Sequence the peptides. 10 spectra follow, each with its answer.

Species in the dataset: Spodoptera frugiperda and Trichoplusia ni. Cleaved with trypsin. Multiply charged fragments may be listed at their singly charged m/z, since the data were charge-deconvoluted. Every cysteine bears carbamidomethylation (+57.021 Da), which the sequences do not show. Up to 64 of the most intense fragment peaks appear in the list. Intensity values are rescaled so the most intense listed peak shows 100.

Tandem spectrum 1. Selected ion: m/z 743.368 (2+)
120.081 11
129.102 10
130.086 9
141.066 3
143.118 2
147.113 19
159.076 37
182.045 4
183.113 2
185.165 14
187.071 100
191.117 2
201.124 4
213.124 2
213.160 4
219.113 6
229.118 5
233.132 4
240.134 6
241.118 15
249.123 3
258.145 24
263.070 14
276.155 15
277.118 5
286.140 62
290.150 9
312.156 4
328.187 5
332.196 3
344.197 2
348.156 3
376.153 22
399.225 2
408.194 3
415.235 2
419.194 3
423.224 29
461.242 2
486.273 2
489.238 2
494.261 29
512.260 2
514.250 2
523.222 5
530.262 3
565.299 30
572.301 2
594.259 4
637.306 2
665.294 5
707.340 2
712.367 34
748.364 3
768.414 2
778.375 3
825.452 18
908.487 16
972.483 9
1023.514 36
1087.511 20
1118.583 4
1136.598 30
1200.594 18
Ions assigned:
147.113 → y1
276.155 → y2
423.224 → y3
494.261 → y4
565.299 → y5
712.367 → y6
825.452 → y7
972.483 → y8
1087.511 → y9
1200.594 → y10
187.071 → b2
286.140 → b3
399.225 → b4
514.250 → b5
129.102 → y1-H2O
130.086 → y1-NH3
908.487 → y8-CH4SO
1023.514 → y9-CH4SO
1136.598 → y10-CH4SO
159.076 → a2
258.145 → a3
185.165 → int(VL-CO)
191.117 → int(FA-CO)
201.124 → int(LD-CO)
213.160 → int(VL)
219.113 → int(FA)
229.118 → int(LD)
249.123 → int(FE-CO)
263.070 → int(DM(ox))
277.118 → int(FE)
290.150 → int(FAA)
328.187 → int(VLD)
332.196 → int(LFA)
348.156 → int(AFE)
376.153 → int(LDM(ox))
408.194 → int(M(ox)LF)
419.194 → int(AAFE)
489.238 → int(LDM(ox)L)
523.222 → int(DM(ox)LF)
120.081 → immonium F
Interpretation: DAVLDM(ox)LFAAFEK, 99%
Order not fixed by the main ion series: D1-A2

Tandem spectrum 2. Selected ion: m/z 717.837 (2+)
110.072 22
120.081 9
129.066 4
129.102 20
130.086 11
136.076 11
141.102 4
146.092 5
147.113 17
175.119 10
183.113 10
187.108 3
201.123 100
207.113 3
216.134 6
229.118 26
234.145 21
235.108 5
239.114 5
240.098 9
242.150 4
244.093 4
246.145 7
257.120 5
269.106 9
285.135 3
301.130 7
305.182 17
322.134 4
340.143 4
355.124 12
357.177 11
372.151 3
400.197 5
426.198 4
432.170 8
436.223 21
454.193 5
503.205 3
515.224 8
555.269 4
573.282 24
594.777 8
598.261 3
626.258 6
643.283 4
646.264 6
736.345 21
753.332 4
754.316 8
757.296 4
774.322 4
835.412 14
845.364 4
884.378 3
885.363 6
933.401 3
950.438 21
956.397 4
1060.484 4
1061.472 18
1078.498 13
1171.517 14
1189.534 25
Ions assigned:
147.113 → y1
234.145 → y2
305.182 → y3
436.223 → y4
573.282 → y5
736.345 → y6
835.412 → y7
950.438 → y8
1078.498 → y9
229.118 → b2
357.177 → b3
129.102 → y1-H2O
130.086 → y1-NH3
216.134 → y2-H2O
555.269 → y5-H2O
1060.484 → y9-H2O
1061.472 → y9-NH3
1189.534 → y10-NH3
594.777 → y10-H2O²⁺
845.364 → b7-NH3
201.123 → a2
242.150 → int(LQ)
244.093 → int(QD)
269.106 → int(HM)
301.130 → int(YH)
340.143 → int(HMA)
372.151 → int(QQD)
400.197 → int(VYH)
432.170 → int(YHM)
503.205 → int(YHMA)
515.224 → int(DVYH)
110.072 → immonium H
136.076 → immonium Y
Interpretation: DLQQDVYHMASK, 99%
Order not fixed by the main ion series: D1-L2

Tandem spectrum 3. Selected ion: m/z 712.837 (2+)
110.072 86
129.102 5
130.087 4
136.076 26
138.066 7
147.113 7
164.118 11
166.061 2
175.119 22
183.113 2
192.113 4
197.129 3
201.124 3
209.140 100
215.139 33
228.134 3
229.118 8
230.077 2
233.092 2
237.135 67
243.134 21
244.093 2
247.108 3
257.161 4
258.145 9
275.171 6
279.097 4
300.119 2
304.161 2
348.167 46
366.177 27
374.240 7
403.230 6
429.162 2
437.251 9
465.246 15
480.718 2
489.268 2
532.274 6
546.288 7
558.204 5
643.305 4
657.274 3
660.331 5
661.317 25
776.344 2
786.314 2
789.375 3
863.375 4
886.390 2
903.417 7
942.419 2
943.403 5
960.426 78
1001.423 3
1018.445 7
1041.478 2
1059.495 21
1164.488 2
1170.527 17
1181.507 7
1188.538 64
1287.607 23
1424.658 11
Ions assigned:
175.119 → y1
304.161 → y2
403.230 → y3
532.274 → y4
661.317 → y5
776.344 → y6
863.375 → y7
960.426 → y8
480.718 → y8²⁺
1059.495 → y9
1188.538 → y10
1287.607 → y11
237.135 → b2
366.177 → b3
465.246 → b4
643.305 → y5-H2O
942.419 → y8-H2O
943.403 → y8-NH3
1041.478 → y9-H2O
1170.527 → y10-H2O
348.167 → b3-H2O
209.140 → a2
437.251 → a4
1424.658 → precursor
197.129 → int(VP)
201.124 → int(VE-CO)
229.118 → int(VE)
300.119 → int(PSD)
429.162 → int(PSDE)
558.204 → int(PSDEE)
657.274 → int(PSDEEV)
110.072 → immonium H
Interpretation: HVEVPSDEEVER, 99%
Order not fixed by the main ion series: none

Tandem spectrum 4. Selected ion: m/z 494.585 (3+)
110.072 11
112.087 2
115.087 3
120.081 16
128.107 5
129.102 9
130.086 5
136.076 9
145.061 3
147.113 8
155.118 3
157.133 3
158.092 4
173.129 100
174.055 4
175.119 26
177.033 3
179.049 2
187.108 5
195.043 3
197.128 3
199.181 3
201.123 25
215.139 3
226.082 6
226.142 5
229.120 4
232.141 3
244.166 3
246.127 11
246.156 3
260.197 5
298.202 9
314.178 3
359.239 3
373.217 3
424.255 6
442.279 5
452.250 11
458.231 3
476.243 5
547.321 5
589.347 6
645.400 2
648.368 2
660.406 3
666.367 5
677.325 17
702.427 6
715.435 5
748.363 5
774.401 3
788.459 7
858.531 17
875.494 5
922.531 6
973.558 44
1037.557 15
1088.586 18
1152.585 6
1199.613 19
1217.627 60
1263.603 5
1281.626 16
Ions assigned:
175.119 → y1
246.156 → y2
359.239 → y3
922.531 → y7
1037.557 → y8
1152.585 → y9
1281.626 → y10
201.123 → b2
158.092 → y1-NH3
442.279 → y4-CH4SO
589.347 → y5-CH4SO
702.427 → y6-CH4SO
858.531 → y7-CH4SO
973.558 → y8-CH4SO
1088.586 → y9-CH4SO
1217.627 → y10-CH4SO
173.129 → a2
112.087 → immonium R-NH3
120.081 → immonium F
Interpretation: SLEDDRLFM(ox)IAR, 99%
Order not fixed by the main ion series: S1-L2, R6-M9

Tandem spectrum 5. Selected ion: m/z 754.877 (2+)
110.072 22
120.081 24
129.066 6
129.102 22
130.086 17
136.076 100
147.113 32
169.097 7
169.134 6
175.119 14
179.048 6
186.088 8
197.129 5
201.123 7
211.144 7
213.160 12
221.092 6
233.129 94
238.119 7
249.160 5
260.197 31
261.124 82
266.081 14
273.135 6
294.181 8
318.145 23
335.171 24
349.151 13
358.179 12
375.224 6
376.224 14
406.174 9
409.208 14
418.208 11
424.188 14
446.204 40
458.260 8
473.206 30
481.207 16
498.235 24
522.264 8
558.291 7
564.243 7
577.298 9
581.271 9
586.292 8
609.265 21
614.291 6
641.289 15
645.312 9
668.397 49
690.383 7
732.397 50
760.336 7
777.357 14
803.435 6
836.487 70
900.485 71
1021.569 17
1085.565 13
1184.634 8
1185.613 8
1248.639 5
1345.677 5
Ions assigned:
147.113 → y1
260.197 → y2
375.224 → y3
522.264 → y4
732.397 → y6
803.435 → y7
900.485 → y8
1085.565 → y10
1248.639 → y11
1345.677 → y12
261.124 → b2
424.188 → b3
481.207 → b4
609.265 → b5
777.357 → b7
129.102 → y1-H2O
130.086 → y1-NH3
458.260 → y4-CH4SO
668.397 → y6-CH4SO
836.487 → y8-CH4SO
1021.569 → y10-CH4SO
1184.634 → y11-CH4SO
406.174 → b3-H2O
760.336 → b7-NH3
233.129 → a2
581.271 → a5
169.097 → int(PA)
186.088 → int(GQ)
211.144 → int(PL)
221.092 → int(YG)
318.145 → int(PYG)
349.151 → int(YGQ)
358.179 → int(PLM(ox))
446.204 → int(PYGQ)
473.206 → int(PLM(ox)D)
586.292 → int(PLM(ox)DI)
614.291 → int(PYGQPA)
136.076 → immonium Y
Interpretation: YPYGQPAPLM(ox)DIK, 99%
Order not fixed by the main ion series: P8-L9

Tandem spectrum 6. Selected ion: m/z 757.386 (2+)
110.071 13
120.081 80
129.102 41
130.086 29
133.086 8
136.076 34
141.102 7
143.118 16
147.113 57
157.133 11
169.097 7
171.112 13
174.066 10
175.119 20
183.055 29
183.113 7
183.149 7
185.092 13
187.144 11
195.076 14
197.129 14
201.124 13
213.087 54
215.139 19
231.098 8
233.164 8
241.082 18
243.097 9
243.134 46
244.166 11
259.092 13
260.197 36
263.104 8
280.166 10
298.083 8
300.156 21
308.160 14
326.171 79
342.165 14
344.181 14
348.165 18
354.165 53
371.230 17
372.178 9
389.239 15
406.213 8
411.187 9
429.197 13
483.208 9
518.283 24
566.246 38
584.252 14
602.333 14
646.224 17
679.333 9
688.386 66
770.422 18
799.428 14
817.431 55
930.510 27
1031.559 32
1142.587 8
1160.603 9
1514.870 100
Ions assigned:
147.113 → y1
260.197 → y2
389.239 → y3
518.283 → y4
688.386 → y6
817.431 → y7
930.510 → y8
1031.559 → y9
1160.603 → y10
241.082 → b2
354.165 → b3
483.208 → b4
584.252 → b5
129.102 → y1-H2O
130.086 → y1-NH3
371.230 → y3-H2O
1142.587 → y10-H2O
566.246 → b5-H2O
679.333 → b6-H2O
213.087 → a2
326.171 → a3
143.118 → int(GL-CO)
171.112 → int(GL)
187.144 → int(TL-CO)
197.129 → int(TL-H2O)
215.139 → int(TL)
231.098 → int(ET)
243.134 → int(EI)
259.092 → int(EE)
300.156 → int(LEG)
344.181 → int(IET)
372.178 → int(EIE)
429.197 → int(EGLE)
Interpretation: (pyro)-QEIETLEGLEELK, 99%
Order not fixed by the main ion series: Q1-E2, G8-L9

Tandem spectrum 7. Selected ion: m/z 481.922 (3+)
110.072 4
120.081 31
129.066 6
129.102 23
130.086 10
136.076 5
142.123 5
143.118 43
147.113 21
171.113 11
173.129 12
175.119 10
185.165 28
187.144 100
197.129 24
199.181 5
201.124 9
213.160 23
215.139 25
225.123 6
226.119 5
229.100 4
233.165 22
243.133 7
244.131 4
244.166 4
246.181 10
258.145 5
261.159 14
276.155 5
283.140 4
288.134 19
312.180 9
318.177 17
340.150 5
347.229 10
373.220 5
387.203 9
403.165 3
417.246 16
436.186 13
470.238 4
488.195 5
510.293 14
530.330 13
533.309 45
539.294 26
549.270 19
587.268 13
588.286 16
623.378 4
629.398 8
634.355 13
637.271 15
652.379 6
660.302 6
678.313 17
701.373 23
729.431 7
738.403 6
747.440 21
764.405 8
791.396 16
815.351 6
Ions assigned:
147.113 → y1
261.159 → y2
318.177 → y3
417.246 → y4
530.330 → y5
629.398 → y6
244.131 → b2
488.195 → b4
587.268 → b5
129.102 → y1-H2O
130.086 → y1-NH3
226.119 → b2-H2O
Interpretation: DKEDVPMVLVGNK, 90%
Order not fixed by the main ion series: D1-K2, E3-D4, P6-M7

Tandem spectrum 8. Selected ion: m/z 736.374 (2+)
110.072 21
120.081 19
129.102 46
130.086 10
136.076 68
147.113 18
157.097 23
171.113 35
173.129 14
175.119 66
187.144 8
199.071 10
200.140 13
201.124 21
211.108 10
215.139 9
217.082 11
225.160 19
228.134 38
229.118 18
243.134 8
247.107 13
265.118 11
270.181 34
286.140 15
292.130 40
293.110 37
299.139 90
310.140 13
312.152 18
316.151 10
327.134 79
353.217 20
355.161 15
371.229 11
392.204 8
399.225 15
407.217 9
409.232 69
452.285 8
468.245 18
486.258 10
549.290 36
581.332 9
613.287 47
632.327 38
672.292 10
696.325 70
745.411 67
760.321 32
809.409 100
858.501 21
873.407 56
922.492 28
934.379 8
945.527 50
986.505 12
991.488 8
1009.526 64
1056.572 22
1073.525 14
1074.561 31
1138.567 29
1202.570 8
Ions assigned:
175.119 → y1
409.232 → y3
613.287 → y5
760.321 → y6
873.407 → y7
986.505 → y8
1073.525 → y9
1202.570 → y10
171.113 → b2
270.181 → b3
399.225 → b4
486.258 → b5
392.204 → y3-NH3
549.290 → y5-CH4SO
696.325 → y6-CH4SO
809.409 → y7-CH4SO
922.492 → y8-CH4SO
1009.526 → y9-CH4SO
1138.567 → y10-CH4SO
468.245 → b5-H2O
581.332 → b6-H2O
371.229 → a4
286.140 → int(GVE)
316.151 → int(VES)
110.072 → immonium H
Interpretation: LGVESIIM(ox)GM(ox)PHR, 99%
Order not fixed by the main ion series: L1-G2, G9-M10, P11-H12

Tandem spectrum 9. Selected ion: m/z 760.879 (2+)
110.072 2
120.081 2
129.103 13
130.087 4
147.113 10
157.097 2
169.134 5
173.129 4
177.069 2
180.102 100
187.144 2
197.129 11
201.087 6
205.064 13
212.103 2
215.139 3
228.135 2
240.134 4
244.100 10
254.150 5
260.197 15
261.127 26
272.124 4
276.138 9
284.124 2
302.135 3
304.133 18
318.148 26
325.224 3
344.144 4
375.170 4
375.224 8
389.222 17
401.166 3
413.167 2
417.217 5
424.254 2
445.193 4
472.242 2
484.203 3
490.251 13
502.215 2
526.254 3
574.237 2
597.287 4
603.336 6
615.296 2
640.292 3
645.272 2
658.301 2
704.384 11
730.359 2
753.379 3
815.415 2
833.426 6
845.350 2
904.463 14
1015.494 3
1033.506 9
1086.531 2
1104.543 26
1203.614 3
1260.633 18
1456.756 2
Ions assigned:
147.113 → y1
260.197 → y2
375.224 → y3
490.251 → y4
603.336 → y5
704.384 → y6
833.426 → y7
904.463 → y8
1033.506 → y9
1104.543 → y10
1203.614 → y11
1260.633 → y12
261.127 → b2
318.148 → b3
417.217 → b4
129.103 → y1-H2O
130.087 → y1-NH3
472.242 → y4-H2O
815.415 → y7-H2O
1015.494 → y9-H2O
1086.531 → y10-H2O
197.129 → b2-CH4SO
254.150 → b3-CH4SO
424.254 → b5-CH4SO
753.379 → b8-CH4SO
389.222 → a4
157.097 → int(GV)
177.069 → int(M(ox)G-CO)
187.144 → int(TI-CO)
201.087 → int(AE)
205.064 → int(M(ox)G)
215.139 → int(TI)
228.135 → int(GVA)
272.124 → int(AEA)
284.124 → int(AET-H2O)
302.135 → int(AET)
304.133 → int(M(ox)GV)
344.144 → int(IDD)
375.170 → int(M(ox)GVA)
401.166 → int(AEAE)
445.193 → int(TIDD)
Interpretation: IM(ox)GVAEAETIDDLK, 99%
Order not fixed by the main ion series: I1-M2

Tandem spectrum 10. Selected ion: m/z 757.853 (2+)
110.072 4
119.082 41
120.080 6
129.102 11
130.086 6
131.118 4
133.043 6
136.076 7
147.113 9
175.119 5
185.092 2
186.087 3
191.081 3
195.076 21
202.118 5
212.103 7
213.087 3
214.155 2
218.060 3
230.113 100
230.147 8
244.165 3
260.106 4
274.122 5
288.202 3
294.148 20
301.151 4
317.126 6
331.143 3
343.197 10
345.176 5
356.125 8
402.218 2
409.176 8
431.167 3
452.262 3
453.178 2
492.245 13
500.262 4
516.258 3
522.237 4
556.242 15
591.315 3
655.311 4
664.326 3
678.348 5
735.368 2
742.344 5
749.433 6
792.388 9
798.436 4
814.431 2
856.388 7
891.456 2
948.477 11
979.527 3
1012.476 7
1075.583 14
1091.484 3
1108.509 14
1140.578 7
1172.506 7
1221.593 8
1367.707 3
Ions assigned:
147.113 → y1
294.148 → y2
409.176 → y3
556.242 → y4
655.311 → y5
742.344 → y6
856.388 → y7
1012.476 → y9
1172.506 → y10
230.113 → b2
343.197 → b3
129.102 → y1-H2O
130.086 → y1-NH3
345.176 → y3-CH4SO
492.245 → y4-CH4SO
591.315 → y5-CH4SO
678.348 → y6-CH4SO
792.388 → y7-CH4SO
891.456 → y8-CH4SO
948.477 → y9-CH4SO
1108.509 → y10-CH4SO
1221.593 → y11-CH4SO
212.103 → b2-H2O
213.087 → b2-NH3
202.118 → a2
218.060 → int(CG)
274.122 → int(IC)
301.151 → int(VNS)
317.126 → int(CGV)
331.143 → int(ICG)
431.167 → int(CGVN)
120.080 → immonium F
133.043 → immonium C(cam)
Interpretation: TQICGVNSVFDM(ox)K, 99%
Order not fixed by the main ion series: T1-Q2, G5-V6